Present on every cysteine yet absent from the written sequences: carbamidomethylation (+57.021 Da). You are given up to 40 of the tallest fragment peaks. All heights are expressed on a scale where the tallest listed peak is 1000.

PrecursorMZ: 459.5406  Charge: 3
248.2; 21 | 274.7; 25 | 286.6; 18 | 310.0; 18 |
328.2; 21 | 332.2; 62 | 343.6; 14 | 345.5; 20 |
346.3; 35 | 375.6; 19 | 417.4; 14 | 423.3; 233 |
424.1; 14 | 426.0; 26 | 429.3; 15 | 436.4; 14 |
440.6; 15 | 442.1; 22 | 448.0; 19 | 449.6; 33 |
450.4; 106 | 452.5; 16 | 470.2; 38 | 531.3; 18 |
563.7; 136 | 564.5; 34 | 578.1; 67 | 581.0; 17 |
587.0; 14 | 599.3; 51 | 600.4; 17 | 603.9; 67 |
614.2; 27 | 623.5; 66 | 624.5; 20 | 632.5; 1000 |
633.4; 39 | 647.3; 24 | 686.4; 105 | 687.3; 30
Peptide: IGRFGCSECYK
Confidence: near certain, 99%
Molecular formula: C58H89N17O18S2; Precursor mass error: -1.0 ppm; Intensity explained: 53%; Cleavages seen: 5 of 10; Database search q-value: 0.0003; Source protein: Protein-arginine kinase activator protein (mcsA, P37569); Position in protein: 94-104; Species: Bacillus subtilis; Observed mass: 1375.600 Da; Order not shown by the fragments: R3-C6, C9-K11
Ion assignments:
248.2; 21 (?) | 274.7; 25 (?) | 286.6; 18 (?) | 310.0; 18 (?) |
328.2; 21 (?) | 332.2; 62 (?) | 343.6; 14 (?) | 345.5; 20 (?) |
346.3; 35 (b6++) | 375.6; 19 (?) | 417.4; 14 (?) | 423.3; 233 (?) |
424.1; 14 (?) | 426.0; 26 (?) | 429.3; 15 (?) | 436.4; 14 (?) |
440.6; 15 (?) | 442.1; 22 (?) | 448.0; 19 (?) | 449.6; 33 (?) |
450.4; 106 (?) | 452.5; 16 (?) | 470.2; 38 (y3+) | 531.3; 18 (?) |
563.7; 136 (?) | 564.5; 34 (?) | 578.1; 67 (?) | 581.0; 17 (?) |
587.0; 14 (?) | 599.3; 51 (y4+) | 600.4; 17 (y4+ iso1) | 603.9; 67 (y9++) |
614.2; 27 (?) | 623.5; 66 (?) | 624.5; 20 (?) | 632.5; 1000 (y10++) |
633.4; 39 (?) | 647.3; 24 (?) | 686.4; 105 (y5+) | 687.3; 30 (y5+ iso1)

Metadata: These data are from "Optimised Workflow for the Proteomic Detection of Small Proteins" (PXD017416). Sample from Bacillus subtilis subsp. subtilis str. 168. Sample conditions: strain: 168 trp+; material: cells (intracellular proteins); extract: Lys-C digest; method: LTQ Orbitrap Elite, CID. The fragments were produced by CID. Fragment masses are of low resolution, good to about 0.5 m/z.